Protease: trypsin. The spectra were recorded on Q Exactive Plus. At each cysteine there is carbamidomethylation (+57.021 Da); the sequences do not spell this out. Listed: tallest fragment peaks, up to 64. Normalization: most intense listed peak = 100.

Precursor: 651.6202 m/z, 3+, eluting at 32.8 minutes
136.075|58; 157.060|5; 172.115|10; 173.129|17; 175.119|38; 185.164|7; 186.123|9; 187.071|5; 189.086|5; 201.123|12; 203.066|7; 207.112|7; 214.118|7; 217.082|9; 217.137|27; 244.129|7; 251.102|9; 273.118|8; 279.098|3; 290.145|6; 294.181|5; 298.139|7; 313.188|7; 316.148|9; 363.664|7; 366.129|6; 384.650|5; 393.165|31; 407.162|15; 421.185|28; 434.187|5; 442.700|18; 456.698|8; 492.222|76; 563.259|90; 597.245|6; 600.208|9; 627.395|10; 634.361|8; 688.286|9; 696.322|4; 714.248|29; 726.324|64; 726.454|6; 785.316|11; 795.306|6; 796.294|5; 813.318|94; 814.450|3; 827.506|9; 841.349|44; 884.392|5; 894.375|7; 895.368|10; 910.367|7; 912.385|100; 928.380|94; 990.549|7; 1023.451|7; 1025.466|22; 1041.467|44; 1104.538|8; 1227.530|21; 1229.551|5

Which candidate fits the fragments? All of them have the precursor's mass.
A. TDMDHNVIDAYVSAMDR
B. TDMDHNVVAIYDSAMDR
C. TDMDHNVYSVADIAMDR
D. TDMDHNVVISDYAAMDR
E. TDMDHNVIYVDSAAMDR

D, that is, TDMDHNVVISDYAAMDR. Matching the b and y ions to the spectrum gives 9 for A, 12 for B, 9 for C, 19 for D and 10 for E.

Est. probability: 99%
Fragment assignments:
Y immonium 136.075
int(IS-CO) 173.129
y1 175.119
int(NV-CO) 186.123
a2 189.086
int(IS) 201.123
int(SD) 203.066
int(NV) 214.118
b2 217.082
int(DY-CO) 251.102
y2-NH3 273.118
int(DY) 279.098
y2 290.145
int(ISD-H2O) 298.139
int(NVV) 313.188
int(ISD) 316.148
y6 2+ 363.664
int(SDY) 366.129
b7 2+ 407.162
y3 421.185
b8 2+ 456.698
y4 492.222
y5 563.259
b5 600.208
b6 714.248
y6 726.324
b7-H2O 795.306
b7-NH3 796.294
b7 813.318
y7 841.349
a8 884.392
b8-H2O 894.375
y8-H2O 910.367
b8 912.385
y8 928.380
y9-H2O 1023.451
b9 1025.466
y9 1041.467
b11 1227.530